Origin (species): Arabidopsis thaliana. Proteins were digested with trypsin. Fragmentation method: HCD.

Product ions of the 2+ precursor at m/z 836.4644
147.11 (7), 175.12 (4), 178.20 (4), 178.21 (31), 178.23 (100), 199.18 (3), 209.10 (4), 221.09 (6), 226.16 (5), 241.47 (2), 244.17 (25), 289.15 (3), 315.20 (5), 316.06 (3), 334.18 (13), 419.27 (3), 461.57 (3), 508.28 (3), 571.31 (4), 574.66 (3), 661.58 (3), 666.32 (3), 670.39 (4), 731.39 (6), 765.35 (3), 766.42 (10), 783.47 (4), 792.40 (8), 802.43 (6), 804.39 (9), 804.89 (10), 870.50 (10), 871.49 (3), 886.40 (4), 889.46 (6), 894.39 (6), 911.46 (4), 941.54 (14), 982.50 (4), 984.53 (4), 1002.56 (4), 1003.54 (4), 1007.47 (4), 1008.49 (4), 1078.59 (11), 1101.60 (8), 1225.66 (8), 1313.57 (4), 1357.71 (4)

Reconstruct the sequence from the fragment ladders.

The 2+ precursor ion, m/z 836.4644, has neutral mass 1670.914 Da.

y ladder from the C-terminus, baseline water + proton = 19.018:
y1 147.11: +128.09 = K
y2 244.17: +97.06 = P
y3 315.20: +71.03 = A
y? 571.31: +256.11 = tentatively Q + Q
y? 670.39: +99.08 = V
y? 783.47: +113.08 = L/I
y? 870.50: +87.03 = S
y? 941.54: +71.04 = A
y? 1078.59: +137.05 = H
y? 1225.66: +147.07 = F
From the last y ion to the whole peptide (MH+): 446.26 = a gap (residues unknown)

Stepping through the b ions from the N-terminus, beginning from a proton (1.007):
b2 221.09: +220.08 = possibly G + Y
b3 334.18: +113.09 = L/I
b? 731.39: +397.21 = a gap (residues unknown)
b? 802.43: +71.04 = A
b? 889.46: +87.03 = S
b? 1002.56: +113.10 = L/I

The complement of y 1225.66 lies 113.09 from b 334.18: L/I

Together the steps give <gap 220.08>LLFHASLV<gap 256.11>APK, with each open stretch written as its mass. L stands for leucine or isoleucine, which have the same mass.

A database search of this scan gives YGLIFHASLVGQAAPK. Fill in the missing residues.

Gap 220.08 -> YG (220.085)
Gap 256.11 -> GQA (256.117)
Peptide mass: 1670.914 Da (calculated).

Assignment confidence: secure, 99%
Fragment ions:
244.17 y2+
941.54 y10+
334.18 b3+
1078.59 y11+
870.50 y9+
1225.66 y12+
1101.60 b10+
147.11 y1+
802.43 b7+
889.46 b8+
221.09 b2+
731.39 b6+
226.16 y2-H2O+
315.20 y3+
1002.56 b9+
571.31 y6+
783.47 y8+
1357.71 b13+
984.53 b9-H2O+
670.39 y7+